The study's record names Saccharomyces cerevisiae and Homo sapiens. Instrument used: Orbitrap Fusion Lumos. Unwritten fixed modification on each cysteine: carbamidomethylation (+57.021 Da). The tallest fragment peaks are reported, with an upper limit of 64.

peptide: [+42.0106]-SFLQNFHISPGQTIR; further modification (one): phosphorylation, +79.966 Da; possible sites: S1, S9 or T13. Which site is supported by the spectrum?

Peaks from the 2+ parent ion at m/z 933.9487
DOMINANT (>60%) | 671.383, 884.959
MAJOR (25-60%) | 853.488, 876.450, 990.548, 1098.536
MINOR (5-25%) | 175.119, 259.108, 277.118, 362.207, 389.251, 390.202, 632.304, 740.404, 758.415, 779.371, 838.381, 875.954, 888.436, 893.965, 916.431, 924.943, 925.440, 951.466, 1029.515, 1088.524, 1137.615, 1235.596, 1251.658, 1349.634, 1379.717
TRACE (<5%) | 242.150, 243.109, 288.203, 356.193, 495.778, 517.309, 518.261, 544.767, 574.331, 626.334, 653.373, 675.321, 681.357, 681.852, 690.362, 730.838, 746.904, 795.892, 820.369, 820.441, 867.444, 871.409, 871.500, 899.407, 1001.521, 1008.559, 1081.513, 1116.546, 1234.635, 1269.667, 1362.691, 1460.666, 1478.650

Modified at S9: [+42.0106]-SFLQNFHIS[+79.9663]PGQTIR. It is S9, and not T13, that fits y3 at 389.251, y5 at 574.331 and y6 at 671.383. Checked against b2 at 277.118, b3 at 390.202 and b7 at 916.431: S9 fits, no fit for S1.

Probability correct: 0.99
Ions assigned: 884.96 is parent-H3PO4^2+ | 671.38 is y6 | 1098.54 is b9-H3PO4 | 853.49 is y8-H3PO4 | 990.55 is y9-H3PO4 | 916.43 is b7 | 390.20 is b3 | 740.40 is y7-H3PO4 | 259.11 is b2-H2O | 1251.66 is y11-H3PO4 | 838.38 is y7 | 277.12 is b2 | 779.37 is b6 | 925.44 is parent-NH3^2+ | 1088.52 is y9 | 1029.52 is b8 | 1137.62 is y10-H3PO4 | 632.30 is b5 | 175.12 is y1 | 1379.72 is y12-H3PO4 | 389.25 is y3 | 924.94 is parent-H2O^2+ | 951.47 is y8 | 1235.60 is y10 | 1349.63 is y11 | 888.44 is a7 | 362.21 is a3 | 746.90 is y13-H3PO4^2+ | 518.26 is b4 | 675.32 is y11^2+ | 544.77 is y9^2+ | 574.33 is y5 | 820.37 is y7-H2O | 288.20 is y2 | 653.37 is y6-H2O | 626.33 is y11-H3PO4^2+ | 495.78 is y9-H3PO4^2+ | 795.89 is y13^2+ | 243.11 is int. QN | 1001.52 is a8 | 899.41 is b7-NH3 | 242.15 is int. LQ | 517.31 is y4 | 1478.65 is b12 | 820.44 is y14-H3PO4^2+ | 690.36 is y12-H3PO4^2+ | 356.19 is int. LQN